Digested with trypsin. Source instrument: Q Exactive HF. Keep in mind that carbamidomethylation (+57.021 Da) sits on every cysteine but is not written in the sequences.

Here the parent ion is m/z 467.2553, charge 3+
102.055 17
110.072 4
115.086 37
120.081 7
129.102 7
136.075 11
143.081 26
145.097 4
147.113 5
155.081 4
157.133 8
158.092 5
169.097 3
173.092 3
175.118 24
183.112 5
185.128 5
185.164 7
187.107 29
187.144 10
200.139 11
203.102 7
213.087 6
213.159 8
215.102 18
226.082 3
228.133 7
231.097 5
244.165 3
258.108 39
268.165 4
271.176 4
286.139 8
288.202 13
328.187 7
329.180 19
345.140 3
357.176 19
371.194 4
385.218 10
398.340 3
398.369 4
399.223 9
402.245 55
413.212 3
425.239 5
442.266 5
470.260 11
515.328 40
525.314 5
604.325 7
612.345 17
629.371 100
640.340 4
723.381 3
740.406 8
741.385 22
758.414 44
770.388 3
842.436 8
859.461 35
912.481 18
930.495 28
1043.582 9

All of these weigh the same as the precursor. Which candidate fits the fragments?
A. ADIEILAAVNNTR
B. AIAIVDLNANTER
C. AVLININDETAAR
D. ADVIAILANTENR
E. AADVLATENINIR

E = AADVLATENINIR.

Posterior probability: 0.99
Annotation: 629.371 = y5, 402.245 = y3, 758.414 = y6, 515.328 = y4, 258.108 = b3, 115.086 = a2, 859.461 = y7, 187.107 = internal DV-CO, 930.495 = y8, 143.081 = b2, 175.118 = y1, 741.385 = y6-NH3, 329.180 = a4, 357.176 = b4, 912.481 = y8-H2O, 215.102 = internal DV, 612.345 = y5-NH3, 102.055 = Imm-E, 288.202 = y2, 470.260 = b5, 200.139 = internal NI-CO, 385.218 = y3-NH3, 1043.582 = y9, 399.223 = internal ADVL, 213.159 = internal VL, 842.436 = y7-NH3, 286.139 = internal ADV, 157.133 = internal LA-CO, 740.406 = y6-H2O, 185.164 = internal VL-CO, 328.187 = internal DVL, 228.133 = internal NI, 203.102 = internal TE-CO, 213.087 = internal TE-H2O, 185.128 = internal LA, 158.092 = y1-NH3, 442.266 = a5, 231.097 = internal TE, 371.194 = y6-NH3 2+, 145.097 = internal AT-CO, 271.176 = y2-NH3, 155.081 = internal AT-H2O, 345.140 = internal TEN, 173.092 = internal AT